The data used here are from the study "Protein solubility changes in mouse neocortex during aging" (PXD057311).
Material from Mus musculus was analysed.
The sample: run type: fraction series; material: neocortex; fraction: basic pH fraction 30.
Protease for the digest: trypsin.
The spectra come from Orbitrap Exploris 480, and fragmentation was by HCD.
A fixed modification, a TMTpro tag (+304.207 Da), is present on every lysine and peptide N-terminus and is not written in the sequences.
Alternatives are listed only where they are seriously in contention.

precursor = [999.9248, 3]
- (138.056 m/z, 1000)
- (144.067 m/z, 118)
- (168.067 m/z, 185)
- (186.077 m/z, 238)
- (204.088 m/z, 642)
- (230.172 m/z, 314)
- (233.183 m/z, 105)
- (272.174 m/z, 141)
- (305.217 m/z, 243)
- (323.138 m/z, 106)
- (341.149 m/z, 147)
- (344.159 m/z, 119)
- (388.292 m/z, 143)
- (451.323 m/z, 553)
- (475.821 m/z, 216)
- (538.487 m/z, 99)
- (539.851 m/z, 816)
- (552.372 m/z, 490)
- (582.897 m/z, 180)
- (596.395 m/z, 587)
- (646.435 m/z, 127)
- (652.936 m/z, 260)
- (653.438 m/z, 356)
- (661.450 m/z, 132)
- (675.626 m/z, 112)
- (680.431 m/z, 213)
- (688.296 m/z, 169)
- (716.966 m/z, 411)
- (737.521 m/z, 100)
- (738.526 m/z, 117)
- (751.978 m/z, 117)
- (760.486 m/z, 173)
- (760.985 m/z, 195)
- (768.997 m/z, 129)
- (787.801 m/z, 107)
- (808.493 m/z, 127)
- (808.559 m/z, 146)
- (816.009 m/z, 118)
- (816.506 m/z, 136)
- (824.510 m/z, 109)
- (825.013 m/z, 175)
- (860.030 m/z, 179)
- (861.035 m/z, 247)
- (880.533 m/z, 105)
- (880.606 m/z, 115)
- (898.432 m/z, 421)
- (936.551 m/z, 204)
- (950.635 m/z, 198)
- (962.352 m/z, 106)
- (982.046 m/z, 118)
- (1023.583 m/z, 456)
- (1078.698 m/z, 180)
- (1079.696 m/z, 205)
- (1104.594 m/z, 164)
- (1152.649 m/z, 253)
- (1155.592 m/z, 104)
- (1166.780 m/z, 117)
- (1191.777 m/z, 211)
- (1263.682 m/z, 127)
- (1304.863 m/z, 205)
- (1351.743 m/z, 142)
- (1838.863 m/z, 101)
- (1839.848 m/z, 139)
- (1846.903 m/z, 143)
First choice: KAAAQLLQSQAQQSGAQQTK
Probability correct: 99%
PTMs: only the fixed ones
Calculated monoisotopic mass: 2996.7189 Da
Error: +11.2 ppm
Intensity explained: 50%
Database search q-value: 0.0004
Protein match: Septin-11 (Septin11, Q8C1B7)
Location: 399-418
Protein's organism: Mus musculus
Observed mass: 2996.753 Da
Order not shown by the fragments: G15-A16
Peak annotations:
305.217  intact tag
344.159  QSQ internal
451.323  y1
475.821  b4(2+)
539.851  b5(2+)
552.372  y2
596.395  b6(2+)
652.936  b7(2+)
653.438  b7(2+) isotope
680.431  y3
716.966  b8(2+)
737.521  b1
760.486  b9(2+)
760.985  b9(2+) isotope
808.493  y4
808.559  b2
824.510  b10(2+)
825.013  b10(2+) isotope
860.030  b11(2+)
936.551  y6
950.635  b4
1023.583  y7
1078.698  b5
1079.696  b5 isotope
1191.777  b6
1304.863  b7